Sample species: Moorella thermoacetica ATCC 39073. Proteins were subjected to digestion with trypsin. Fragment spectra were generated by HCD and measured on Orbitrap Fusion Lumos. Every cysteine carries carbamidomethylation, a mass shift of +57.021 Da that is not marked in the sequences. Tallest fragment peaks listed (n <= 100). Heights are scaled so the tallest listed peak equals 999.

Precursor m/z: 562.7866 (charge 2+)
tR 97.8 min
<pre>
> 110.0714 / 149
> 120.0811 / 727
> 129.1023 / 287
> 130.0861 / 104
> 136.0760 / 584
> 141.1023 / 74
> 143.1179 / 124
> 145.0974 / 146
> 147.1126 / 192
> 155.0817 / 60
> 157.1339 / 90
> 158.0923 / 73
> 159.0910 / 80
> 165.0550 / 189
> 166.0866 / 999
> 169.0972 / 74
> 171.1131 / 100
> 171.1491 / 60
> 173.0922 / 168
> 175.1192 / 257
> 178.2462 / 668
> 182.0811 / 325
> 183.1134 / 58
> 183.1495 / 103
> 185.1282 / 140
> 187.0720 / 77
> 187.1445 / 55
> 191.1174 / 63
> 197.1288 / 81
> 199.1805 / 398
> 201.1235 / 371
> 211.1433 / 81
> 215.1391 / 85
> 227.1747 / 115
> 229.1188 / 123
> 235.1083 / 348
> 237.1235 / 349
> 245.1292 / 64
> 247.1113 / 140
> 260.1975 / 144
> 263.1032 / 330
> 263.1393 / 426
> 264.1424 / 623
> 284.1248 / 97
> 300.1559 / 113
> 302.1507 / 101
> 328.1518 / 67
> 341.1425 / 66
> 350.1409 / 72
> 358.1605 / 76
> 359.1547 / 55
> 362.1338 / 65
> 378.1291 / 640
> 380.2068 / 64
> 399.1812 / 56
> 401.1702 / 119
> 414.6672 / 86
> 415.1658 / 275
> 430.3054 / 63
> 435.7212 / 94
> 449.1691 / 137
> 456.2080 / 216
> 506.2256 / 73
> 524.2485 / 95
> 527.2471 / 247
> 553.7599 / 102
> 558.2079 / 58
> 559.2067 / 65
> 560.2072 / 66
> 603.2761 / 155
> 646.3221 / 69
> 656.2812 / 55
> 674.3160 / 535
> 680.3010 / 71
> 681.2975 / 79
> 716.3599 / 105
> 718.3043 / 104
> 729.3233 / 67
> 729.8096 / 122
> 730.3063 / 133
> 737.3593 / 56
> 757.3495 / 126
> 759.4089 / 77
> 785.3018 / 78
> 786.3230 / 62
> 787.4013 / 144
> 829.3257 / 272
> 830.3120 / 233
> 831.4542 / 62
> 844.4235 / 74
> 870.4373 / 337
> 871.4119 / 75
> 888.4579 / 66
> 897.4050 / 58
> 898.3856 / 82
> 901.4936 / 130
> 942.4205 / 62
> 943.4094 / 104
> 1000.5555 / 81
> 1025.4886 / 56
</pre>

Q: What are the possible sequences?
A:
1. APTEQFITAF: 0.99

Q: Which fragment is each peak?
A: immonium F 120.0811 | a2 141.1023 | y1 166.0866 | b2 169.0972 | y2 237.1235 | int PTE 328.1518 | int TEQ 359.1547 | int PTEQ 456.2080 | int TEQF 506.2256 | b5 527.2471 | int PTEQF 603.2761 | a6 646.3221 | b6 674.3160 | int PTEQFI 716.3599 | a7 759.4089 | b7 787.4013 | b8-H2O 870.4373

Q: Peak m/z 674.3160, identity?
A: m/z 674.3160 is due to b6, that is, the first 6 residues (APTEQF), charge 1+.

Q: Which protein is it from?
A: Heavy metal-(Cd/Co/Hg/Pb/Zn)-translocating P-type ATPase (Moth_2203, Q2RGE7), residues 299 to 308 (other genes whose proteins hold it: 1).

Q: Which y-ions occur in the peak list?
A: y1 and y2.